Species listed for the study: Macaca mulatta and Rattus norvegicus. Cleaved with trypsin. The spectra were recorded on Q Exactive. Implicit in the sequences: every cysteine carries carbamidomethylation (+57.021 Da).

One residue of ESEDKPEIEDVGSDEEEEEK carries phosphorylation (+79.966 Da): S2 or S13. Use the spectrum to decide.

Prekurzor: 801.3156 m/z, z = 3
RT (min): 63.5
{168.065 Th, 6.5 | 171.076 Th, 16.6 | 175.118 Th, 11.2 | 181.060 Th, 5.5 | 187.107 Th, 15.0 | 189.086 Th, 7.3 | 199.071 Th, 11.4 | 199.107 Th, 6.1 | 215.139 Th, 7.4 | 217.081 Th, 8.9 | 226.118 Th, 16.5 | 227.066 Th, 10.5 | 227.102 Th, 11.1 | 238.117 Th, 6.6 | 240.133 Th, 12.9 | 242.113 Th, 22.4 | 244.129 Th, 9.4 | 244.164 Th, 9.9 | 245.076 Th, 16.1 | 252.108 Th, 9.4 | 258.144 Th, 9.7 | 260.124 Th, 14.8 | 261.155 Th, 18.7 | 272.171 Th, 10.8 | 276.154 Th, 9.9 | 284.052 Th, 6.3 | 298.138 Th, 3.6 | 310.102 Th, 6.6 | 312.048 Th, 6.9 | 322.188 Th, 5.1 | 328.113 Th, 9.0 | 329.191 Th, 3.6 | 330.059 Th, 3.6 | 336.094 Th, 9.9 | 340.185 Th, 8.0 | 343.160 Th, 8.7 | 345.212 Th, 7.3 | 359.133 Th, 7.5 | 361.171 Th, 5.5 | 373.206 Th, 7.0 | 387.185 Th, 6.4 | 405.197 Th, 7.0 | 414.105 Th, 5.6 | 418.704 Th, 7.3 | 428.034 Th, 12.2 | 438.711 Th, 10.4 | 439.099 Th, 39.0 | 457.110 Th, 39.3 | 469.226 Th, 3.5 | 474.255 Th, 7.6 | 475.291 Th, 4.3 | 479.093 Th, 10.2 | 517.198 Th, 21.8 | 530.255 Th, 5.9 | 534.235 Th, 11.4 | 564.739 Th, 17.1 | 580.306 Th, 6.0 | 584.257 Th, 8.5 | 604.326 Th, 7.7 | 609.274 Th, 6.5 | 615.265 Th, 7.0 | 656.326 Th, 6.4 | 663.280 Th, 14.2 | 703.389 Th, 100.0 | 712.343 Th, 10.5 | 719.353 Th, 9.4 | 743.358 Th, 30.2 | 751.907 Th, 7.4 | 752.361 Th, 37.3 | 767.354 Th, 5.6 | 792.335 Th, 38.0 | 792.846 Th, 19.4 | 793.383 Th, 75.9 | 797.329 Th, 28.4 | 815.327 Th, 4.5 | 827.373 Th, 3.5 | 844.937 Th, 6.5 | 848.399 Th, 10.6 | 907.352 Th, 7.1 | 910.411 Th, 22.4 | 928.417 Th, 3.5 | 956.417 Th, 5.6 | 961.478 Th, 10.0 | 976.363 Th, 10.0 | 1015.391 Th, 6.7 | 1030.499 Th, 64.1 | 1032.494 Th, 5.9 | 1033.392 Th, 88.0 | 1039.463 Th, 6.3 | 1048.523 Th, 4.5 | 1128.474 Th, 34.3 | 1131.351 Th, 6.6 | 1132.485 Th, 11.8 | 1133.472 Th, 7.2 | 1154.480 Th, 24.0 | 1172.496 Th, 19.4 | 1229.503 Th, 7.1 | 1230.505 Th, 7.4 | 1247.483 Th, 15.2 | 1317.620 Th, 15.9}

S13 is the site: ESEDKPEIEDVGS[+79.9663]DEEEEEK. The evidence from b2+ at 217.081, y9+ at 1131.351 and b10+ at 1172.496 fits S13 and not S2.

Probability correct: 99%
Peak assignments:
  1033.39 y9-H3PO4+
  792.34 y6+
  797.33 b7-H2O+
  1154.48 b10-H2O+
  910.41 b8-H2O+
  517.20 y9-H3PO4++
  1172.50 b10+
  1247.48 y11-H3PO4+
  663.28 y5+
  1132.49 y10-H3PO4+
  534.24 y4+
  199.07 b2-H2O+
  976.36 y8-H3PO4+
  276.15 y2+
  258.14 y2-H2O+
  328.11 b3-H2O+
  217.08 b2+
  584.26 internal PEIED
  340.19 internal PEI
  189.09 a2+
  907.35 y7+
  405.20 y3+
  1131.35 y9+
  387.19 y3-H2O+
  1039.46 b9-H2O+
  815.33 b7+
  469.23 internal PEIE
  928.42 b8+